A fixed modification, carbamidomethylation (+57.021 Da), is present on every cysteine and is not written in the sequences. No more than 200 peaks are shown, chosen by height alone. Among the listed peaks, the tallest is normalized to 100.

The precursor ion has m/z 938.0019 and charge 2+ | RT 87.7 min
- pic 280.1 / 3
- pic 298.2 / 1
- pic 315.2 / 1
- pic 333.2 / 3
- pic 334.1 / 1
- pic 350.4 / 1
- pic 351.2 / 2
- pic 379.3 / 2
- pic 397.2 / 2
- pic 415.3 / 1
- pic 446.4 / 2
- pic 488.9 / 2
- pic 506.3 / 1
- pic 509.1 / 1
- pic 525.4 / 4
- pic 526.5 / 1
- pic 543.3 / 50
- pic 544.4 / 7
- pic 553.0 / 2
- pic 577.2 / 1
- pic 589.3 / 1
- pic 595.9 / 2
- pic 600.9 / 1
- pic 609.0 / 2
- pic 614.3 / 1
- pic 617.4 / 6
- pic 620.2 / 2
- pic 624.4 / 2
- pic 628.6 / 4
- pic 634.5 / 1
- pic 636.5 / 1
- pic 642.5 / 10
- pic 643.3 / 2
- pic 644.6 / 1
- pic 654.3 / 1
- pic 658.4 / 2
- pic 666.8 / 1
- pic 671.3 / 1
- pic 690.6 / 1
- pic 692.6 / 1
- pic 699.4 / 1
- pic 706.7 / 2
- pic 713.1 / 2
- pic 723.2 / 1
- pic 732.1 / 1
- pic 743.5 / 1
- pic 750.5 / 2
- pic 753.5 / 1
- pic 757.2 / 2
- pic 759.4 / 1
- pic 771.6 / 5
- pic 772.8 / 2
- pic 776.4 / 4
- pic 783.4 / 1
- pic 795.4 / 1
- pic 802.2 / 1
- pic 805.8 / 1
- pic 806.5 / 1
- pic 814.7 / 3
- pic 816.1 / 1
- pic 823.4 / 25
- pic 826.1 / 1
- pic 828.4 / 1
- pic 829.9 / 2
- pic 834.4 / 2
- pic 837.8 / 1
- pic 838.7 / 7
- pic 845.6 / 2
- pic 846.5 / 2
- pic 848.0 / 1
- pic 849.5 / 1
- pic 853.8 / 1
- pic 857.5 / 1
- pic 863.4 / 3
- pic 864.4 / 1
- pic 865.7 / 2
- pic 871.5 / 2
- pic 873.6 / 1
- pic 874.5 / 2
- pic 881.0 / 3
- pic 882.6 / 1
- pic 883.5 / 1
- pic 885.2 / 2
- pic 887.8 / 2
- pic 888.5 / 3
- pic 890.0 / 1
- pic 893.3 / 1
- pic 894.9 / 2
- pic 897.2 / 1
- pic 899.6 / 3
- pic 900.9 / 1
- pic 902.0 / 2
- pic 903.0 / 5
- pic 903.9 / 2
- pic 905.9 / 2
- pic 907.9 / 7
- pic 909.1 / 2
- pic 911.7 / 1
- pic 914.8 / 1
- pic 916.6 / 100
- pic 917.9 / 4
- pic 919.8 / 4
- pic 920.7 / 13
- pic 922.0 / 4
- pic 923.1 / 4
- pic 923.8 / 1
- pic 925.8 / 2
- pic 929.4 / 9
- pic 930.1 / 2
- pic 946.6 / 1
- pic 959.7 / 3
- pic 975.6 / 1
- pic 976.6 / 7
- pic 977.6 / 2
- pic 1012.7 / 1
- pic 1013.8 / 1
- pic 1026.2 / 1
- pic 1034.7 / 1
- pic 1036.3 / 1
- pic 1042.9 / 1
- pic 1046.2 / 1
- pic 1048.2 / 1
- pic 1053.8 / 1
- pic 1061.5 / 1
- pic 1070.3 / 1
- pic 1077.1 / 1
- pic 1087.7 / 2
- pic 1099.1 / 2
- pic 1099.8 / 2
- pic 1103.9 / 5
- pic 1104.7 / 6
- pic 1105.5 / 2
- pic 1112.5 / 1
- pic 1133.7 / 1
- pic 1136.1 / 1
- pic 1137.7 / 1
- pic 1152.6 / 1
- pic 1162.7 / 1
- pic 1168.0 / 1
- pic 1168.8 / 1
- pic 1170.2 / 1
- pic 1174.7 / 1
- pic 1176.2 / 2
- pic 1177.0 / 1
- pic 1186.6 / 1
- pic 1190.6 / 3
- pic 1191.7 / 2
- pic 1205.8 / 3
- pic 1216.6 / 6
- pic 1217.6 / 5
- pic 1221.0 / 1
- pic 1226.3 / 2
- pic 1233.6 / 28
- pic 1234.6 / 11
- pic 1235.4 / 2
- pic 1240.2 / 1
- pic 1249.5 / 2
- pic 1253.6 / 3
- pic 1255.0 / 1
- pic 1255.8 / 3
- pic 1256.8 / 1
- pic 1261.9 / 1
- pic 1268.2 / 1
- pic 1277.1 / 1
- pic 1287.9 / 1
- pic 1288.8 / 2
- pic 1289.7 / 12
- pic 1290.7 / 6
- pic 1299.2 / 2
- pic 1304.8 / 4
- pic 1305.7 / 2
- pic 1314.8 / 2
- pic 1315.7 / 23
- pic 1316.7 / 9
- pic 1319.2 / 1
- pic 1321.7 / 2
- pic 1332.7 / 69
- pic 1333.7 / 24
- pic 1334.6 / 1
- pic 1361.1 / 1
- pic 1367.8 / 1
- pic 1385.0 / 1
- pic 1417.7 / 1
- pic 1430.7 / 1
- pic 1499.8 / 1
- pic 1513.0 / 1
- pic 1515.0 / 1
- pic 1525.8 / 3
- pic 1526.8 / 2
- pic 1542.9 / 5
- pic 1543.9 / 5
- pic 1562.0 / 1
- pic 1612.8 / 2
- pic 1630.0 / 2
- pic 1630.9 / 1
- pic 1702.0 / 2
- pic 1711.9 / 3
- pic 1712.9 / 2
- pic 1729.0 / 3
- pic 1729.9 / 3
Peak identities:
y3	333.2
y5	543.3
y6	642.5
y7	771.6
y8	899.6
y10	1099.8
y11	1255.8
y11++	628.6
y13++	757.2
y14++	838.7
b5	620.2
b6	776.4
b7	863.4
b8	976.6
b9	1104.7
b10	1233.6
b11	1332.7
b13	1542.9
b15	1729.0
y5-H2O	525.4
b7-NH3	846.5
b10-NH3	1216.6
b11-H2O	1314.8
b11-NH3	1315.7
b13-NH3	1525.8
b15-NH3	1711.9
y5-H2O isotope	526.5
y5 isotope	544.4
y6 isotope	643.3
b7 isotope	864.4
b8 isotope	977.6
b10-NH3 isotope	1217.6
b10 isotope	1234.6
y11 isotope	1256.8
b11-NH3 isotope	1316.7
b11 isotope	1333.7
b13-NH3 isotope	1526.8
b13 isotope	1543.9
b15-NH3 isotope	1712.9
b15 isotope	1729.9
Best candidate: (+43.01)-GVYQERSLQEVPLSVK
Match confidence: 85%
Modifications: carbamylation on the N-terminus; Explained intensity: 45%; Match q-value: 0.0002; Protein: Chemotaxis protein methyltransferase (cheR, P31105); Location: 142-157; Stretches of unproven order: G1-V2, Q4-E5, P12-L13, S14-V15

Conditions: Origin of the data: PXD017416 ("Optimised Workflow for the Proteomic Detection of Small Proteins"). The sample under study is from Bacillus subtilis subsp. subtilis str. 168. Sample details: strain: 168 trp+; material: cells; extract: Lys-C digest; method: LTQ Orbitrap Elite, CID. The method of fragmentation was CID. Fragment tolerance: 0.5 m/z.